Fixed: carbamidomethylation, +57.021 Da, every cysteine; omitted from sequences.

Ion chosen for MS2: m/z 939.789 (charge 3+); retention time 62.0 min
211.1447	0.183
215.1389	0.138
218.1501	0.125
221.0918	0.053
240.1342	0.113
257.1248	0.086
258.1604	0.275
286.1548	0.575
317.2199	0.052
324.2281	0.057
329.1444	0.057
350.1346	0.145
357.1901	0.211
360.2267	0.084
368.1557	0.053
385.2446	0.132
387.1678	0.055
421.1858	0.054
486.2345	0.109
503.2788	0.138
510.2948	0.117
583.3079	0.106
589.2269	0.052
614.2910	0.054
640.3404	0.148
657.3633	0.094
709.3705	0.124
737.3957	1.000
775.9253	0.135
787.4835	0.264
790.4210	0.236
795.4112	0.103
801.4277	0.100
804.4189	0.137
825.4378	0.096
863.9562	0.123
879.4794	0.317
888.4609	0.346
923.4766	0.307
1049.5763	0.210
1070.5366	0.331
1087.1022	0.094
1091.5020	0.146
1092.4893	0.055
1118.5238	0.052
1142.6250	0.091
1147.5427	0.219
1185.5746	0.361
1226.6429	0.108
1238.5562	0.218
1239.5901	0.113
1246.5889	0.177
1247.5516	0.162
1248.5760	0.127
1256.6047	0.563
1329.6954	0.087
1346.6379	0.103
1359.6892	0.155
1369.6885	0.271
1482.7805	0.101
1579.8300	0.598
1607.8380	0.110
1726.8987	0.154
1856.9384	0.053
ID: VWAEQQGYEFPLLADFWPHGEVAK
Conf.: 99%
Modifications: none | Formula: C135H185N31O36 | Theoretical neutral mass: 2816.3599 Da | Matched intensity: 62% | Bond coverage: 17 of 23 | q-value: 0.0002 | Protein match: Alkyl hydroperoxide reductase E (bcp, Q0RFQ6) | Residues: 80-103 | Precursor neutral mass: 2816.345 Da | Stretches of unproven order: V1-W2, Q6-E9, G20-E21, A23-K24
Assigned peaks:
m/z 211.1447: int. PL
m/z 218.1501: y2
m/z 221.0918: int. GY
m/z 257.1248: int. QQ
m/z 258.1604: a2
m/z 286.1548: b2
m/z 317.2199: y3
m/z 324.2281: int. PLL
m/z 329.1444: int. AEQ
m/z 350.1346: int. GYE
m/z 357.1901: b3
m/z 387.1678: int. WAE
m/z 421.1858: int. PHGE
m/z 486.2345: b4
m/z 503.2788: y5
m/z 510.2948: int. PLLAD
m/z 614.2910: b5
m/z 640.3404: y6
m/z 657.3633: int. PLLADF
m/z 737.3957: y7
m/z 790.4210: y14²⁺
m/z 863.9562: y15²⁺
m/z 923.4766: y8
m/z 1070.5366: y9
m/z 1185.5746: y10
m/z 1238.5562: b10
m/z 1239.5901: y11-NH3
m/z 1256.6047: y11
m/z 1369.6885: y12
m/z 1482.7805: y13
m/z 1579.8300: y14
m/z 1726.8987: y15

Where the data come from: The sample is from Frankia alni. Sample conditions: strain: ACN14a. The sample was digested using trypsin. These spectra were measured on Q Exactive HF.